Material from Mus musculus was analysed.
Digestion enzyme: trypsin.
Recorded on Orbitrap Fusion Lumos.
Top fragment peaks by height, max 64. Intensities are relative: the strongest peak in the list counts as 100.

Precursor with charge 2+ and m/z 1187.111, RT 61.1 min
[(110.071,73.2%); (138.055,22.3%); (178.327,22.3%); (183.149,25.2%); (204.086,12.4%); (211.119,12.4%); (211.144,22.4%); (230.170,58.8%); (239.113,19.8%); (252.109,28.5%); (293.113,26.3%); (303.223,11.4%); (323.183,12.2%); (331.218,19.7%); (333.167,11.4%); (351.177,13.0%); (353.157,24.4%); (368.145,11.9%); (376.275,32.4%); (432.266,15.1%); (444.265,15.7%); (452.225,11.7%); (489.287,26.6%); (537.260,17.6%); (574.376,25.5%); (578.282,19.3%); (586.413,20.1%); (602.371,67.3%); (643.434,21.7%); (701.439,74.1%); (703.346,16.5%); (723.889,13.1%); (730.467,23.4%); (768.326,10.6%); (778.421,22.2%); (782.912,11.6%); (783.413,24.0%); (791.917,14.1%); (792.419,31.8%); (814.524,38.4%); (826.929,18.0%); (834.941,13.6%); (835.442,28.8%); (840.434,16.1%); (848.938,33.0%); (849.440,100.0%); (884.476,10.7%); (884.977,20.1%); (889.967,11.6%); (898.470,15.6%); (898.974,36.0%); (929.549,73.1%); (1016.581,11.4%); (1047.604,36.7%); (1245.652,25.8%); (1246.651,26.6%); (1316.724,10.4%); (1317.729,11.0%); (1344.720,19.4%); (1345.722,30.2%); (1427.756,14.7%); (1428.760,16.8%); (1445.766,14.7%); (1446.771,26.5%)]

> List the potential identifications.
[+229.1629]-TTGIVLDSGDGVTHNVPIYEG (prob. 0.99)

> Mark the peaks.
- y3+, 368.145
- y5+, 578.282
- b1+, 331.218
- b2+, 432.266
- b3+, 489.287
- b4+, 602.371
- b5+, 701.439
- b6+, 814.524
- b7+, 929.549
- b8+, 1016.581
- b11+, 1245.652
- b12+, 1344.720
- b13+, 1445.766
- b14++, 791.917
- b15++, 848.938
- b16++, 898.470
- b13-H2O+, 1427.756
- b14-H2O++, 782.912
- b16-NH3++, 889.967
- a1+, 303.223
- a4+, 574.376
- a12+, 1316.724
- internal-HNV, 351.177
- internal-THN, 353.157
- internal-VTHN, 452.225
- immonium H, 110.071
- intact tag, 230.170
- b11+ 13C, 1246.651
- a12+ 13C, 1317.729
- b12+ 13C, 1345.722
- b13-H2O+ 13C, 1428.760